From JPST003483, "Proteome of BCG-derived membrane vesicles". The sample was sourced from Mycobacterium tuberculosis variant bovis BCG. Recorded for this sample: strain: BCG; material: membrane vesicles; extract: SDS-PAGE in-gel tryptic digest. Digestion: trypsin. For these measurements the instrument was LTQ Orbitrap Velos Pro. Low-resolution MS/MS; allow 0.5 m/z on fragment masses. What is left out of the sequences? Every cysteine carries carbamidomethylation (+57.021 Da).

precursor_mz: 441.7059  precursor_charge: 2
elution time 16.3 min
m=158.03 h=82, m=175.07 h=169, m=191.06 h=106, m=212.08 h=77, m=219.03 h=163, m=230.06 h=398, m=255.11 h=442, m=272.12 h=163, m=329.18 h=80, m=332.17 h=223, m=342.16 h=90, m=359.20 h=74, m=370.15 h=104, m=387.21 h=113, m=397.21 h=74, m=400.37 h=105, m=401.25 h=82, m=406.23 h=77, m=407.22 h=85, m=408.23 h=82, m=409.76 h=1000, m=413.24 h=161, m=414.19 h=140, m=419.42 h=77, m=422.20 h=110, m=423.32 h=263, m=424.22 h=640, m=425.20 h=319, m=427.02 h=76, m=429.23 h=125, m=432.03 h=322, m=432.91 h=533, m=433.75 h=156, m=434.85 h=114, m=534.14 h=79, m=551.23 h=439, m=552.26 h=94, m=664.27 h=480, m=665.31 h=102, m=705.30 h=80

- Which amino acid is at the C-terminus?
  It is lysine (K).

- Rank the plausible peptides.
  M[+15.9949]ALEM[+15.9949]QK
ID confidence: probable, 90%
Lower-ranked matches: nothing close

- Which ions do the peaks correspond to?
  422.20 y3; 551.23 y4; 664.27 y5; 219.03 b2; 332.17 b3; 534.14 y4-NH3; 359.20 y6-H2O²⁺; 191.06 a2; 432.91 precursor-H2O²⁺; 552.26 y4 13C; 665.31 y5 13C

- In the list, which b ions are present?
  b2 and b3.